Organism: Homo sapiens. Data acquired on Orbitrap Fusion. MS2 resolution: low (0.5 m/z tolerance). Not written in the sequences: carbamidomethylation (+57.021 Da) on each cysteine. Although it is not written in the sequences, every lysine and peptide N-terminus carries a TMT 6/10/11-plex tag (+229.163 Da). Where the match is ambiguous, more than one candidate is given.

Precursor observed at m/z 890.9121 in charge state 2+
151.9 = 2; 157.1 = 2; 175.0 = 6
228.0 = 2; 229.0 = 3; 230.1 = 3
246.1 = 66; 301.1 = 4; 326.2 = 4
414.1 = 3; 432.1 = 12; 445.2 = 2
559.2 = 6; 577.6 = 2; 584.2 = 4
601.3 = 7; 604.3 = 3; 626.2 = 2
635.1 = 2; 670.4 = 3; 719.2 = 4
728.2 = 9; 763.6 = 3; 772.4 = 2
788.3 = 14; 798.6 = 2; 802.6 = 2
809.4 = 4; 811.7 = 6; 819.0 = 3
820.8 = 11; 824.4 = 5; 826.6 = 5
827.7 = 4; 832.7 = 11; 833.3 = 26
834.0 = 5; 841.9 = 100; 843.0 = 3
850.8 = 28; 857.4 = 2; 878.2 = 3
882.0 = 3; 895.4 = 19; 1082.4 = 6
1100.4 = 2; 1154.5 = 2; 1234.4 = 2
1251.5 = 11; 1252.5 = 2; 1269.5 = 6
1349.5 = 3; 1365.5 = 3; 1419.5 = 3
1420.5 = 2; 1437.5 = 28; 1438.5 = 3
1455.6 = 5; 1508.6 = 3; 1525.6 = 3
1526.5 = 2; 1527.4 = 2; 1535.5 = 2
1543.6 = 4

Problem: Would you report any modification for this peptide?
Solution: Yes, it is modified: phosphorylation on S7.

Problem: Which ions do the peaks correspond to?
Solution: {"y1": 175.0, "y2": 246.1, "y4": 432.1, "y6": 604.3, "y8": 788.3, "b1": 301.1, "b3": 445.2, "b4": 601.3, "b10": 1234.4, "b11": 1349.5, "b12": 1420.5, "y1-H2O": 157.1, "y2-H2O": 228.0, "y2-NH3": 229.0, "y4-H2O": 414.1, "y9-H3PO4": 857.4, "y11-H3PO4": 1082.4, "b4-NH3": 584.2, "b6-NH3": 809.4, "b7-H3PO4": 895.4, "b11-H3PO4": 1251.5, "b11-H3PO4++": 626.2, "b13-H3PO4": 1437.5, "b13-H3PO4++": 719.2, "b14-H3PO4": 1508.6, "a5": 670.4, "precursor-H3PO4++": 841.9, "precursor-H2O++": 882.0, "b11-H3PO4 13C": 1252.5, "b13-H3PO4 13C": 1438.5}

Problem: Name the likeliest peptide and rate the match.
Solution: AGSRPQS(+79.97)PSGDADAR
Confidence: 98%

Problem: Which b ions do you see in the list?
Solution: b1, b3, b4, b10, b11 and b12.

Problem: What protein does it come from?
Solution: Kelch repeat and BTB domain-containing protein 11 (KBTBD11, O94819), residues 308 to 322.